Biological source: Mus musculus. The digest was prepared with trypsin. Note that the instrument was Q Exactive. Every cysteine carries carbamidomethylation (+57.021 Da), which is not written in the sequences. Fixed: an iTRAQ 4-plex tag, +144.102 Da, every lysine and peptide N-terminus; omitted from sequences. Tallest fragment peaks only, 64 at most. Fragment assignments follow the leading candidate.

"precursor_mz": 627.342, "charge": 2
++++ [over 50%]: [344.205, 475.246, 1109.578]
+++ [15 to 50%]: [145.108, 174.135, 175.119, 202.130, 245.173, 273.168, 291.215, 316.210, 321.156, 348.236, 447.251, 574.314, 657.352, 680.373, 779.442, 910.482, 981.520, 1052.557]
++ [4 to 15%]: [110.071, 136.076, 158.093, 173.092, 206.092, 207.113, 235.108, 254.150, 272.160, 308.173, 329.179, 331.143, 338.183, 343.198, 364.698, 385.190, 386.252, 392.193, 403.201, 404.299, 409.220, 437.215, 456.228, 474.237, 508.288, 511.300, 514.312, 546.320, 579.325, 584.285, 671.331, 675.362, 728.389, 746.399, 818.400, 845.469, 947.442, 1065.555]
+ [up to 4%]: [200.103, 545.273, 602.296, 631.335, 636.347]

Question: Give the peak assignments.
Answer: {"y1": 175.119, "y2": 338.183, "y3": 409.220, "y4": 508.288, "y5": 579.325, "y6": 680.373, "y7": 779.442, "y8": 910.482, "y9": 981.520, "y10": 1052.557, "b1": 202.130, "b2": 273.168, "b3": 344.205, "b4": 475.246, "b5": 574.314, "b6": 675.362, "b7": 746.399, "b8": 845.469, "y1-17": 158.093, "y2-17": 321.156, "y3-17": 392.193, "b6-18": 657.352, "b7-18": 728.389, "a1": 174.135, "a2": 245.173, "a3": 316.210, "a4": 447.251, "a5": 546.320, "int TA": 173.092, "int AY-28": 207.113, "int AY": 235.108, "int VTA-18": 254.150, "int VTA": 272.160, "int TAVA": 343.198, "int AMVT": 403.201, "Imm-Y": 136.076, "intact tag": 145.108}

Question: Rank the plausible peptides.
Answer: GAAMVTAVAYR
Estimated confidence: 99%